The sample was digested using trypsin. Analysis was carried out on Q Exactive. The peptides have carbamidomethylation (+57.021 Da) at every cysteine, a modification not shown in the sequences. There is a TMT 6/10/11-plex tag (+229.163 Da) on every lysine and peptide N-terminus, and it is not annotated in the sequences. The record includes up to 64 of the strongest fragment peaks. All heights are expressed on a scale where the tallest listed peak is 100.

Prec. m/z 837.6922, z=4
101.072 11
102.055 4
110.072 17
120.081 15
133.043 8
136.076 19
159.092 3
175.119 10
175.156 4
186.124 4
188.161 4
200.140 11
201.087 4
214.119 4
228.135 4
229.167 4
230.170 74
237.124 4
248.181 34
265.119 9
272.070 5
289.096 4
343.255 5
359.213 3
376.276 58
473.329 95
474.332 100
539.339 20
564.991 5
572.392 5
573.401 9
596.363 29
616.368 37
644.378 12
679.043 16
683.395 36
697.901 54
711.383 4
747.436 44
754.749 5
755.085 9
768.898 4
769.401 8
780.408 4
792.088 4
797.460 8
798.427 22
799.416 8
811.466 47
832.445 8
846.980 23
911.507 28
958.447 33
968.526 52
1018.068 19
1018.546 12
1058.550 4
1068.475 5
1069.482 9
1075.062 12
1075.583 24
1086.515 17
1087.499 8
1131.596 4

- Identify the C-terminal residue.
  K (lysine).

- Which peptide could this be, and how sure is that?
  LSVDKTEYVQAENVNIQCDSGYK (confidence 0.99)

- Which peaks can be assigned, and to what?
  376.28 is y1; 539.34 is y2; 596.36 is y3; 683.40 is y4; 798.43 is y5; 958.45 is y6; 1086.52 is y7; 343.26 is b1; 644.38 is b4; 616.37 is b7++; 697.90 is b8++; 747.44 is b9++; 811.47 is b10++; 846.98 is b11++; 911.51 is b12++; 968.53 is b13++; 1018.07 is b14++; 780.41 is y5-H2O; 1069.48 is y7-NH3; 186.12 is internal NV-CO; 200.14 is internal VQ-CO; 201.09 is internal AE; 214.12 is internal NV; 228.14 is internal VQ; 289.10 is internal QC; 101.07 is Q immonium; 102.06 is E immonium; 133.04 is C(cam) immonium; 136.08 is Y immonium; 230.17 is whole tag

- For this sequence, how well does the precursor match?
  theoretical_mz=837.6904; error=+2.2 ppm.

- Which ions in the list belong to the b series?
  b1, b4, b7, b8, b9, b10, b11, b12, b13 and b14.